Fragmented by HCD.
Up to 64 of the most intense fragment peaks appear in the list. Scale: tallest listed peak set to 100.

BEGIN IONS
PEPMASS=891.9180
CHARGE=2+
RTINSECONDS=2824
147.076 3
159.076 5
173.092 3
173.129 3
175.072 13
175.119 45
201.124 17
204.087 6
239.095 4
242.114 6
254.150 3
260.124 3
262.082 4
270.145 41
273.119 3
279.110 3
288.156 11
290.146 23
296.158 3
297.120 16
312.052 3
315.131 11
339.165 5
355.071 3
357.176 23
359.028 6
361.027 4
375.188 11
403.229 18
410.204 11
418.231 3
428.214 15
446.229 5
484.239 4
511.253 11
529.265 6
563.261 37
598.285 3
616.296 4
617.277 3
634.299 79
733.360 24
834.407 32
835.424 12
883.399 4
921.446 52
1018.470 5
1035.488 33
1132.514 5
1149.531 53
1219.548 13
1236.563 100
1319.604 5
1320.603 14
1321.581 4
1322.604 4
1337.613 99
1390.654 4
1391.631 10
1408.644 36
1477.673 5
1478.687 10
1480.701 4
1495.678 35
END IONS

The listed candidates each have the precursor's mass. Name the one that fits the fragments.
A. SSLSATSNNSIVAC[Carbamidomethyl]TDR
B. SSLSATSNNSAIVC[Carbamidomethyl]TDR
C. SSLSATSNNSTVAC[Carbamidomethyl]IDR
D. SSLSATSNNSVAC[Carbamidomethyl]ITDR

C fits best.

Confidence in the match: almost certain, 99%
Peak identities: a2 = 147.076 | int. SA = 159.076 | int. AT = 173.092 | int. SL-28 = 173.129 | b2 = 175.072 | y1 = 175.119 | int. SL = 201.124 | int. SAT-18 = 242.114 | int. SAT = 260.124 | b3-18 = 270.145 | y2-17 = 273.119 | b3 = 288.156 | y2 = 290.146 | b4-18 = 357.176 | b4 = 375.188 | y3 = 403.229 | a5 = 418.231 | b5-18 = 428.214 | b5 = 446.229 | b6-18 = 529.265 | y4 = 563.261 | b7-18 = 616.296 | y5-17 = 617.277 | b7 = 634.299 | y6 = 733.360 | y7 = 834.407 | precursor-17^2 = 883.399 | y8 = 921.446 | y9-17 = 1018.470 | y9 = 1035.488 | b12-17 = 1132.514 | b12 = 1149.531 | y11-17 = 1219.548 | y11 = 1236.563 | y12-18 = 1319.604 | y12 = 1337.613 | y13-17 = 1391.631 | y13 = 1408.644 | y14-18 = 1477.673 | y14 = 1495.678